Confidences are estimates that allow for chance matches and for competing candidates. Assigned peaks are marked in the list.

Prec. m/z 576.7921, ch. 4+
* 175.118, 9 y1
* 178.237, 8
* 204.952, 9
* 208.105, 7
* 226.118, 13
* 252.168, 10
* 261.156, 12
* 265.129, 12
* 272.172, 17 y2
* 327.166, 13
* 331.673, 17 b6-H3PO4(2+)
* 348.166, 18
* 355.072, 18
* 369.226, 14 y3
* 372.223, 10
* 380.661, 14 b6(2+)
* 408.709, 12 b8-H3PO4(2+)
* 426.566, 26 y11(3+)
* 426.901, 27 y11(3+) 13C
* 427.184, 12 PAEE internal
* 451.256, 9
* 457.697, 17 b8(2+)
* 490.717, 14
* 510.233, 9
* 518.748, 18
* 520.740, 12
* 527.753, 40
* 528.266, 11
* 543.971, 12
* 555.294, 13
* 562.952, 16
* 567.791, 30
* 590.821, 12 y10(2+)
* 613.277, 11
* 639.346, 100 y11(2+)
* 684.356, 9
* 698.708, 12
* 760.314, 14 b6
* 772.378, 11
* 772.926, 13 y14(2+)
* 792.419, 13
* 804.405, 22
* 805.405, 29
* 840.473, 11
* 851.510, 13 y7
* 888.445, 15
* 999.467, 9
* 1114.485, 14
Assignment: IHRAS[Phospho]DPGLPAEEPKEKPPR
Confidence: strong
Modifications: phosphorylation on S5
Matched intensity: 40%
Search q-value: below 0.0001
Observed mass: 2303.139 Da

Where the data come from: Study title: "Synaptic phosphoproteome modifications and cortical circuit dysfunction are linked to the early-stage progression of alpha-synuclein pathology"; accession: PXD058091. Material from Mus musculus was analysed. Experimental condition: strain: C57; material: sensorimotor cortex homogenate; treatment: alpha-synuclein preformed fibrils; time: 3 months post-injection; extract: phosphopeptide enrichment (PolyMAC). Proteolysis: trypsin. The spectra come from Orbitrap Fusion Lumos, and fragmentation was by HCD.